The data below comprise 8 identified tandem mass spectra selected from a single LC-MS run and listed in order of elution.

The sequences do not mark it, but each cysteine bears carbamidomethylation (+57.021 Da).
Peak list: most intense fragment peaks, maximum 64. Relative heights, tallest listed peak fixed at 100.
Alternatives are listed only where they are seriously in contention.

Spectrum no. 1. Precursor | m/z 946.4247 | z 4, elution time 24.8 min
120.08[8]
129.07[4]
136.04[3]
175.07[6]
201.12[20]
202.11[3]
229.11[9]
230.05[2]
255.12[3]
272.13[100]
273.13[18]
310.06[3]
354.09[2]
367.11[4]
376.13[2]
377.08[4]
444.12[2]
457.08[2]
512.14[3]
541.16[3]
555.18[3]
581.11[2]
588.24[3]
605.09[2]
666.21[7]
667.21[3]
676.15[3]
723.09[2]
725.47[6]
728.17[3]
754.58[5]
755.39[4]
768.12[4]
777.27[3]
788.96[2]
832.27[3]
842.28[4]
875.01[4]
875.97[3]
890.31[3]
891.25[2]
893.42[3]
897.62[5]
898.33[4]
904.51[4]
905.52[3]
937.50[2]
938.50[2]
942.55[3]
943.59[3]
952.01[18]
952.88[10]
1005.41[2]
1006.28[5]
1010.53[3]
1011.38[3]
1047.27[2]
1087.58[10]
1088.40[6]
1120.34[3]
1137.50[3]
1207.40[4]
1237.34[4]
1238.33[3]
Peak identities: y1 at 175.07, y2 at 272.13, y4 at 444.12, y5 at 581.11, y6 at 728.17, y9 at 1120.34, y19 2+ at 1010.53, y21 2+ at 1087.58, b2 at 229.11, b3 at 376.13, b5 at 605.09, y2-NH3 at 255.12, b5-NH3 at 588.24, a2 at 201.12, immonium F at 120.08, immonium Y at 136.04
Matches:
1. DIFDNYGEDGLKGGQPGPDGGGQPGAYTYQFHGDPR, 90%

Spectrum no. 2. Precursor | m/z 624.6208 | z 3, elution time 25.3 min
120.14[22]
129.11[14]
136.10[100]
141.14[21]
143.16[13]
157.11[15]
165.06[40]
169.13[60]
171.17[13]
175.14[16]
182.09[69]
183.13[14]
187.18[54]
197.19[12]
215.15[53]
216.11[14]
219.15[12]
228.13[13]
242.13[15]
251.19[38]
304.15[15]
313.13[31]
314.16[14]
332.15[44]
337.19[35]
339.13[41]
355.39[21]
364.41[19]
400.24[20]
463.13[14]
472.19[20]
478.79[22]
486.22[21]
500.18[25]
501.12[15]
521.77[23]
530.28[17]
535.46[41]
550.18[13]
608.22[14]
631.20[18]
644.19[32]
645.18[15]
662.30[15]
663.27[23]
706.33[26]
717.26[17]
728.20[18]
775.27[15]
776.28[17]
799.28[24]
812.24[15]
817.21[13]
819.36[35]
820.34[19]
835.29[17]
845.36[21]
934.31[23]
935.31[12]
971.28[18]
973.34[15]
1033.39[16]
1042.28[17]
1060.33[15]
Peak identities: y1 at 182.09, y2 at 313.13, y5 at 644.19, y7 at 812.24, b2 at 157.11, b3 at 228.13, b10 at 817.21, b13 at 1060.33, b16 2+ at 663.27, b10-H2O 2+ at 400.24, b13-H2O 2+ at 521.77, a2 at 129.11, immonium Y at 136.10
Matches:
1. VGASDAGSTAATAPAPAYMY, 90%

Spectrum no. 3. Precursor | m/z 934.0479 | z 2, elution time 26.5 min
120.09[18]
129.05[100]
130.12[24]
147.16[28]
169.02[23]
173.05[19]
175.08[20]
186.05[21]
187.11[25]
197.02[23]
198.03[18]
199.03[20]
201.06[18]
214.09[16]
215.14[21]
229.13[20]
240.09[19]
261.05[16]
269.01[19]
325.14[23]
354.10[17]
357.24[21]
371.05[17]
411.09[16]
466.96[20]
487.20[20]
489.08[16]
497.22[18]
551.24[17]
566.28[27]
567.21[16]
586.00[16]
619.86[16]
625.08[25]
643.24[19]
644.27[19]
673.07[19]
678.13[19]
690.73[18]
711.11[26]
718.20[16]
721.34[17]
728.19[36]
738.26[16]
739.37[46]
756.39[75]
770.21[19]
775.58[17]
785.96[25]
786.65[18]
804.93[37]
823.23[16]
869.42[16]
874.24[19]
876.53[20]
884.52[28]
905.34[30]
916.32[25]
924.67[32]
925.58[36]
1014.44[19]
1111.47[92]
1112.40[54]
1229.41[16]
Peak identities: y1 at 147.16, y4 at 487.20, y9 at 1014.44, y10 at 1111.47, b6 at 643.24, b7 at 756.39, y1-H2O at 129.05, b4-NH3 at 411.09, b7-H2O at 738.26, b7-NH3 at 739.37, a2 at 214.09, b15 2+ or y15-H2O 2+ at 804.93, parent-H2O 2+ at 924.67, y10 13C at 1112.40
Matches:
1. KLSVNTIPGIEEVNIIK, 99%

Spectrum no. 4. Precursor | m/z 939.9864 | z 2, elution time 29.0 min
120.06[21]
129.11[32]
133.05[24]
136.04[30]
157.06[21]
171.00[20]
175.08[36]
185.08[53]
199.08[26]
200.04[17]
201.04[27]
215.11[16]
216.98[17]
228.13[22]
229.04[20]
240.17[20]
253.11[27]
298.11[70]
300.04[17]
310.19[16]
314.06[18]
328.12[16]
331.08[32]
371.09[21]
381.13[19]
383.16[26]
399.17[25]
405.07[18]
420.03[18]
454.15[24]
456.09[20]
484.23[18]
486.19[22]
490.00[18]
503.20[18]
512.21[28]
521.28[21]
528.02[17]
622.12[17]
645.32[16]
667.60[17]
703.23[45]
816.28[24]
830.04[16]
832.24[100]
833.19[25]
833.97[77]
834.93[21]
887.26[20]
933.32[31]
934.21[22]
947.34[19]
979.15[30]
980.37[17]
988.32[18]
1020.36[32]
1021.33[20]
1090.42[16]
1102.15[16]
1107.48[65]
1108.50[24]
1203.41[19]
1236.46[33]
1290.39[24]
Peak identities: y1 at 175.08, y3 at 420.03, y5 at 622.12, y7 at 832.24, y8 at 933.32, y9 at 1020.36, y10 at 1107.48, y11 at 1236.46, b2 at 185.08, b3 at 298.11, b5 at 512.21, y10-NH3 at 1090.42, a2 at 157.06, a4 at 383.16, a5 at 484.23, y7 13C at 833.19, y8 13C at 934.21, y9 13C at 1021.33, y10 13C at 1108.50
Matches:
1. LALLTMESSTPLTTNMR, 99%

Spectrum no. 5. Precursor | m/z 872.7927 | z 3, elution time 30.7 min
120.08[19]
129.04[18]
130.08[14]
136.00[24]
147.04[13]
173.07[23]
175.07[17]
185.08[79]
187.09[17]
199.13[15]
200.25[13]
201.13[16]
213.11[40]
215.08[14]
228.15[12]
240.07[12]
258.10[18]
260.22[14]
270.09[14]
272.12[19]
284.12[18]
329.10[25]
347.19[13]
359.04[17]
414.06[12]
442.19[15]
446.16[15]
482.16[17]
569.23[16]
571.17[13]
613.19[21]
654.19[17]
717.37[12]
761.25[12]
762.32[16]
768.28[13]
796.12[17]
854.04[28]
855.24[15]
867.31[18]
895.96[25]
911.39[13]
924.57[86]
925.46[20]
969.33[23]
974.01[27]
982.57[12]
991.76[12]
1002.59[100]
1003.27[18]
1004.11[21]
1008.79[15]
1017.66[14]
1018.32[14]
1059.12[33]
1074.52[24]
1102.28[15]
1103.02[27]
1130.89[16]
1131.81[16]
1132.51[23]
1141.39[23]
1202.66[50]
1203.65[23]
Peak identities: y1 at 147.04, y2 at 260.22, y3 at 347.19, y4 at 446.16, y7 at 761.25, y9 at 1003.27, y15 2+ at 796.12, y17 2+ at 895.96, y18 2+ at 924.57, y19 2+ at 974.01, y20 2+ at 1002.59, y21 2+ at 1059.12, y22 2+ at 1103.02, b2 at 213.11, b3 at 284.12, b6 at 613.19, y1-H2O at 129.04, y3-H2O at 329.10, b5-H2O at 482.16, a2 at 185.08, y11 or y24 2+ at 1202.66
Matches:
1. VIAESIGVGSLSDDAAKELAEDVSIK, 99%

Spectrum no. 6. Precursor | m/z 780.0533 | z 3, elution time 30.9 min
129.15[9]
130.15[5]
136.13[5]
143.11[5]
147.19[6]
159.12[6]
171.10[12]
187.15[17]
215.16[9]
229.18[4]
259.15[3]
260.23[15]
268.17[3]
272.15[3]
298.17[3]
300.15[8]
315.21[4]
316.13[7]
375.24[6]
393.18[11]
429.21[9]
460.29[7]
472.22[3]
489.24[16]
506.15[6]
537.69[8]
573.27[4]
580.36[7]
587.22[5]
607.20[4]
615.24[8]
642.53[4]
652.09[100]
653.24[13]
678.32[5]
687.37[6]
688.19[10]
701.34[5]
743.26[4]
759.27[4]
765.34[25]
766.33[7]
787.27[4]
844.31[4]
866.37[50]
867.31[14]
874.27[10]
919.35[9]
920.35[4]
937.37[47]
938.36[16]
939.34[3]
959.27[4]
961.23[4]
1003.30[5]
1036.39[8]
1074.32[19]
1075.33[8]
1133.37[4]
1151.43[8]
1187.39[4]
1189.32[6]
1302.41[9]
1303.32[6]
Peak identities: y1 at 147.19, y2 at 260.23, y3 at 375.24, y4 at 489.24, y6 at 765.34, y7 at 866.37, y8 at 937.37, y9 at 1036.39, y10 at 1151.43, b2 at 171.10, b3 at 300.15, b4 at 429.21, b4 2+ at 215.16, b5 at 615.24, b6 at 743.26, b7 at 844.31, b8 at 959.27, b9 at 1074.32, b9 2+ at 537.69, b10 at 1187.39, b11 at 1302.41, b12 2+ at 701.34, b14 2+ at 787.27, y1-H2O at 129.15, y4-NH3 at 472.22, y8-H2O at 919.35, a2 at 143.11, a3 at 272.15, a5 at 587.22, y5 or b11 2+ at 652.09, immonium Y at 136.13, immonium W at 159.12, y6 13C at 766.33, y7 13C at 867.31, y8 13C at 938.36, b9 13C at 1075.33, b11 13C at 1303.32
Matches:
1. LGEEWKTDDIDVATLYNDLK, 99%

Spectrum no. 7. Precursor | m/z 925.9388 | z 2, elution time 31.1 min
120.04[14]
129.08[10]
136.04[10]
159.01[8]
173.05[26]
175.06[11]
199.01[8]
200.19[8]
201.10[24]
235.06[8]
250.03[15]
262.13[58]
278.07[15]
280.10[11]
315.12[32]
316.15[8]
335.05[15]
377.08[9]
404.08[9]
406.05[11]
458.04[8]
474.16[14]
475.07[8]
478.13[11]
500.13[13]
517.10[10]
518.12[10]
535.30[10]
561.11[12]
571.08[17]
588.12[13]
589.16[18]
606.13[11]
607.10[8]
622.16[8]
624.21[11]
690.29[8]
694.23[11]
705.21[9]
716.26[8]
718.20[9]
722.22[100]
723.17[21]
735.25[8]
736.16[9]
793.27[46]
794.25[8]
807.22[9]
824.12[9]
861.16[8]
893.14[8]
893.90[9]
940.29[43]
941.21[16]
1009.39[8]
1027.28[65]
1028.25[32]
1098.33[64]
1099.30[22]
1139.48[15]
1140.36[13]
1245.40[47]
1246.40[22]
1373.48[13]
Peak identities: y1 at 175.06, y2 at 262.13, y3 at 377.08, y6 at 722.22, y7 at 793.27, y8 at 940.29, y9 at 1027.28, y10 at 1098.33, y11 at 1245.40, y13 at 1373.48, b2 at 201.10, b3 at 315.12, b4 at 478.13, b5 at 535.30, b6 at 606.13, b8 at 824.12, y6-NH3 at 705.21, y9-H2O at 1009.39, b5-H2O at 517.10, b5-NH3 at 518.12, b6-H2O at 588.12, b6-NH3 at 589.16, b7-H2O at 735.25, b7-NH3 at 736.16, b8-NH3 at 807.22, b9-H2O at 893.14, a2 at 173.05, immonium F at 120.04, immonium Y at 136.04, y6 13C at 723.17, y7 13C at 794.25, y8 13C at 941.21, y9 13C at 1028.25, y10 13C at 1099.30, y11 13C at 1246.40
Matches:
1. SLNYGAFASFAPTFDSR, 99%

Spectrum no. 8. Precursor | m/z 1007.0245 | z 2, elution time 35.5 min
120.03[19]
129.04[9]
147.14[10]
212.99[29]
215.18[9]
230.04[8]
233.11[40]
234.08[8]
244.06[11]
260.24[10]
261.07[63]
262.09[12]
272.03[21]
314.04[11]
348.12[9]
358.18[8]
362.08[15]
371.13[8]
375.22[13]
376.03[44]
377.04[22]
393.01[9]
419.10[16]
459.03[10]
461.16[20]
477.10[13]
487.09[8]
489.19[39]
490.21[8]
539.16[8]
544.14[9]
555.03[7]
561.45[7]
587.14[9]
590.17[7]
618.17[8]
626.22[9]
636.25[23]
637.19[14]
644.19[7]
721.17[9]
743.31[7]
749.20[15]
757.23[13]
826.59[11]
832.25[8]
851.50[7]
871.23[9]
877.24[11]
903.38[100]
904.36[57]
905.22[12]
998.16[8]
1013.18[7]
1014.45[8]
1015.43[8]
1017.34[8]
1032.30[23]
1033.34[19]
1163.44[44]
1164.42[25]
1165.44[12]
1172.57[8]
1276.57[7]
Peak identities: y1 at 147.14, y4 at 489.19, y5 at 636.25, y6 at 749.20, y8 at 903.38, y9 at 1032.30, y10 at 1163.44, y11 at 1276.57, y14 2+ at 826.59, b2 at 261.07, b3 at 362.08, b4 at 459.03, y1-H2O at 129.04, y3-NH3 at 371.13, y5-H2O at 618.17, y9-H2O at 1014.45, b2-NH3 at 244.06, b7-H2O at 832.25, a2 at 233.11, y4 13C at 490.21, y8 13C at 904.36, y10 13C at 1164.42
Matches:
1. FLTPDYIMEPGIFTQLK, 99%

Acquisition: Species in the dataset: Drosophila melanogaster and Homo sapiens. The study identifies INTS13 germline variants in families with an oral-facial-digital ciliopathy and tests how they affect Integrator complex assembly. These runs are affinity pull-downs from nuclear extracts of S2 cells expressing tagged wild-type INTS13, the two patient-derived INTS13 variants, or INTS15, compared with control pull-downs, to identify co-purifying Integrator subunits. The sample: strain: S2. enzyme=trypsin. MS instrument: Orbitrap Fusion. Fragment tolerance: 0.5 m/z.